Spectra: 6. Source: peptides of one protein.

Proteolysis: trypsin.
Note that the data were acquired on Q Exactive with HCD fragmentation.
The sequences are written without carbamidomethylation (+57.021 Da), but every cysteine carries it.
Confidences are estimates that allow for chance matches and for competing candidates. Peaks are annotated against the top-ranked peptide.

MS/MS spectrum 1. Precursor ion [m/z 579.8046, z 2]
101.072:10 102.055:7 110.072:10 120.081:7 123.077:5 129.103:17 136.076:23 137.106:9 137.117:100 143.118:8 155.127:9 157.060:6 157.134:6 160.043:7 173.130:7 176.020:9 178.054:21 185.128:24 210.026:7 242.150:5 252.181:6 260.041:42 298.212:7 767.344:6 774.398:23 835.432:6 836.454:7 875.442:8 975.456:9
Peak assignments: 185.128 is y1, 136.076 is imm(Y), 774.398 is y6, 875.442 is y7, 102.055 is imm(E), 298.212 is y2
Proposed peptide: K[Label:13C(6)15N(2)]M[Oxidation]TPSYEIR[Label:13C(6)15N(4)] [very high]

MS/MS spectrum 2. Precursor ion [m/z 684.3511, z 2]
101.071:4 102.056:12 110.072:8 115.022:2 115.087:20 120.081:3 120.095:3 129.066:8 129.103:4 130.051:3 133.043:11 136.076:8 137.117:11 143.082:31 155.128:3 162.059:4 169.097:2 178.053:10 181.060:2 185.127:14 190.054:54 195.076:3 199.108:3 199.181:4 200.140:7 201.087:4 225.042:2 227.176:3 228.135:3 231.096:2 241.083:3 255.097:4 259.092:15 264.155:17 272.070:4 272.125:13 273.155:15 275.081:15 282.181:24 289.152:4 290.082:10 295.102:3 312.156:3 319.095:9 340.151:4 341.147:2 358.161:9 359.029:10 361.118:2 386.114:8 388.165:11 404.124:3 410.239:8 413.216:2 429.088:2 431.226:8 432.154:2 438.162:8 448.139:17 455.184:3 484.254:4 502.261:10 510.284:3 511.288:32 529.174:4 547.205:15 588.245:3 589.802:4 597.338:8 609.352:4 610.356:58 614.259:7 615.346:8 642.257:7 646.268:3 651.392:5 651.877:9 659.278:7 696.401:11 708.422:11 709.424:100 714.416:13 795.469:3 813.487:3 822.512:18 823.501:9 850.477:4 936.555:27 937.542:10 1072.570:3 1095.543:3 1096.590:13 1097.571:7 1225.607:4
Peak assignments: 709.424 is y6, 610.356 is y5, 511.288 is y4, 143.082 is b2, 936.555 is y8, 282.181 is y2, 115.087 is a2, 822.512 is y7, 275.081 is internal CN, 185.127 is y1, 1096.590 is y9, 272.125 is b3, 102.056 is imm(E), 133.043 is imm(C(cam)), 388.165 is internal CNI, 290.082 is internal EC, 386.114 is internal ECN-H2O, 410.239 is y3, 659.278 is b6, 200.140 is internal NI-CO, 642.257 is b6-NH3, 272.070 is internal EC-H2O, 101.071 is imm(Q), 529.174 is b5-NH3, 201.087 is internal AE, 228.135 is internal NI, 404.124 is internal ECN, 432.154 is b4, 361.118 is internal AEC
Proposed peptide: AAECNIVVTQPR[Label:13C(6)15N(4)] [high]

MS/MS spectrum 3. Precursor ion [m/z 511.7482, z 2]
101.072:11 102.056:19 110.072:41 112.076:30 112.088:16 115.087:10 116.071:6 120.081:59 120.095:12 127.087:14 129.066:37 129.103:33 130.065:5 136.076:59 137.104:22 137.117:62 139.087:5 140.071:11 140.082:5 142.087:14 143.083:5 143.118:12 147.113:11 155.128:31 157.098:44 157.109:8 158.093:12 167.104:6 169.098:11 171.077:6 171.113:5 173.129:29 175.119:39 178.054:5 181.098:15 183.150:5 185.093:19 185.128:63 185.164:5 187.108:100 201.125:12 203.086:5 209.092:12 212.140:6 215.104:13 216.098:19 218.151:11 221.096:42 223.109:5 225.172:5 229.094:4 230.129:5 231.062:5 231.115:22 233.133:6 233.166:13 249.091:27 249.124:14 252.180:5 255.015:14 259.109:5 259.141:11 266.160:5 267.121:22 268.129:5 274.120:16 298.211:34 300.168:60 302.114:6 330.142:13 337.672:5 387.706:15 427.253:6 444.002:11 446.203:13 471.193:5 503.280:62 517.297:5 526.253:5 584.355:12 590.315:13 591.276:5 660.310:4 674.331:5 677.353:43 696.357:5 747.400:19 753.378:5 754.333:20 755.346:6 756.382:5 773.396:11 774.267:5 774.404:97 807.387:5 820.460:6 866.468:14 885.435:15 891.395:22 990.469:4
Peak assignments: 774.404 is y6, 185.128 is y1, 136.076 is imm(Y), 677.353 is y5, 221.096 is a2, 298.211 is y2, 249.091 is b2, 185.093 is b2-CH4SO, 102.056 is imm(E), 387.706 is y6²⁺, 590.315 is y4, 427.253 is y3, 756.382 is y6-H2O
Proposed peptide: M[Oxidation]TPSYEIR[Label:13C(6)15N(4)] [very high]

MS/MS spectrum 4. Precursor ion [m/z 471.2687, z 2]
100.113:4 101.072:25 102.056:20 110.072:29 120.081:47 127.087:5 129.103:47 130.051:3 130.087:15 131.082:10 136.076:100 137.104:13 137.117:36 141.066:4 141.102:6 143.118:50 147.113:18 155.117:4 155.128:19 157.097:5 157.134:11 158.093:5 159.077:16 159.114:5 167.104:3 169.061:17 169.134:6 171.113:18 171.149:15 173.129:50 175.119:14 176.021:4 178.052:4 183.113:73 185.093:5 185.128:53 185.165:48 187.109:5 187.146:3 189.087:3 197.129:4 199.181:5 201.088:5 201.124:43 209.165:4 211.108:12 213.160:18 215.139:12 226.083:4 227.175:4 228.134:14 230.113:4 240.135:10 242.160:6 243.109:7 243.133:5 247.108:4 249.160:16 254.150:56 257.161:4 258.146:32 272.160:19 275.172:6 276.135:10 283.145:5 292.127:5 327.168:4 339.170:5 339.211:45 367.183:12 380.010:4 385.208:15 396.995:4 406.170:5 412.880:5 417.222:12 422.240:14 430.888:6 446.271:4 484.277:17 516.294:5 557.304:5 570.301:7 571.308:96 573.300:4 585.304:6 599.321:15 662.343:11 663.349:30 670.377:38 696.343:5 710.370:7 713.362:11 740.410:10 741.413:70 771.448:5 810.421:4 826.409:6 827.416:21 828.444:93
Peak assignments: 571.308 is y5, 828.444 is y8, 183.113 is b2-H2O, 741.413 is y7, 254.150 is b3-H2O, 185.128 is y1, 173.129 is a2, 201.124 is b2, 670.377 is y6, 258.146 is internal SAV, 102.056 is imm(E), 272.160 is b3, 484.277 is y4, 385.208 is y3, 240.135 is internal SAV-H2O
Proposed peptide: ISAVSVAER[Label:13C(6)15N(4)] [very high]

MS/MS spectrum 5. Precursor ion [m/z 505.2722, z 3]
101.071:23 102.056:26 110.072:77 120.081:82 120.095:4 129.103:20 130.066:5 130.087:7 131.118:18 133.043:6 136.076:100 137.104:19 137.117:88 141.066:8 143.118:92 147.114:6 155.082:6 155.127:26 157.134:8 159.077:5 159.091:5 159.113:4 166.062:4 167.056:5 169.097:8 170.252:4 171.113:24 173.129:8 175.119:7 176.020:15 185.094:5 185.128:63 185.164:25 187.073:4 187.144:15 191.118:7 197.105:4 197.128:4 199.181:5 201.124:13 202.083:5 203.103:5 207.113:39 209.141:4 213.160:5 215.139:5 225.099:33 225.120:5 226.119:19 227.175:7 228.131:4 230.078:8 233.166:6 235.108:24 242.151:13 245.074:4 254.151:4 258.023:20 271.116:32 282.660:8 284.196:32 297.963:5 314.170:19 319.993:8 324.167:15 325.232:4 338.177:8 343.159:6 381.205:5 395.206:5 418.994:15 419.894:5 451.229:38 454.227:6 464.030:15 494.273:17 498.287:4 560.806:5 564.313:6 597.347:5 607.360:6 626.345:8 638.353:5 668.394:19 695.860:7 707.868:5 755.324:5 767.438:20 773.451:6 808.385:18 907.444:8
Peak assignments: 143.118 is a2, 110.072 is imm(H), 185.128 is y1, 451.229 is y3, 102.056 is imm(E), 171.113 is b2, 226.119 is y3²⁺, 314.170 is y2, 808.385 is y6, 494.273 is b5, 324.167 is internal SHV, 282.660 is y4²⁺, 907.444 is y7, 338.177 is y5-H2O²⁺, 564.313 is y4, 454.227 is y7²⁺, 607.360 is b6, 395.206 is b4
Proposed peptide: GISHVIVDEIHER[Label:13C(6)15N(4)] [very high]

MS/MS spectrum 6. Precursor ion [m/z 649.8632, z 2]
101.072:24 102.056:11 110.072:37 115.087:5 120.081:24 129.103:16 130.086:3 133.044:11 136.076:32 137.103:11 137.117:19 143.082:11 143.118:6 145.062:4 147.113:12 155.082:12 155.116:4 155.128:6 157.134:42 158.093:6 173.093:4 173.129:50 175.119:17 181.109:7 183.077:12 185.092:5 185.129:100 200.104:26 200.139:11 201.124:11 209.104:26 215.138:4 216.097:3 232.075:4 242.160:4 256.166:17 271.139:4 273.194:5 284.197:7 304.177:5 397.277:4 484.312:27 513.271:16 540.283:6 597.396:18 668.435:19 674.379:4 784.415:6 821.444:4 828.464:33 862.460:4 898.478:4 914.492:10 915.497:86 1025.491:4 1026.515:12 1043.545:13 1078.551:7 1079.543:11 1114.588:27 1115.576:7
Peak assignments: 185.129 is b2, 915.497 is y8, 173.129 is internal LS-CO, 157.134 is a2, 828.464 is y7, 1114.588 is b11, 484.312 is y4, 200.104 is internal AQ, 101.072 is imm(Q), 668.435 is y6, 597.396 is y5, 256.166 is b3, 513.271 is y9-H2O²⁺, 1043.545 is y9, 201.124 is internal LS, 133.044 is imm(C(cam)), 143.082 is internal AA, 284.197 is y2, 115.087 is internal AA-CO, 898.478 is y8-NH3, 397.277 is y3, 232.075 is internal CA, 271.139 is internal AAQ, 216.097 is internal QS
Proposed peptide: LAAQSCALSLVR[Label:13C(6)15N(4)] [very high]

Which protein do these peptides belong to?
ATP-dependent RNA helicase A (DHX9, Q08211, Homo sapiens).

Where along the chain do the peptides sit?
KMTPSYEIR (16-24), MTPSYEIR (17-24), LAAQSCALSLVR (237-248), AAECNIVVTQPR (435-446), ISAVSVAER (448-456), GISHVIVDEIHER (504-516).

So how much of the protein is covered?
4% of the sequence (55 out of 1270 residues).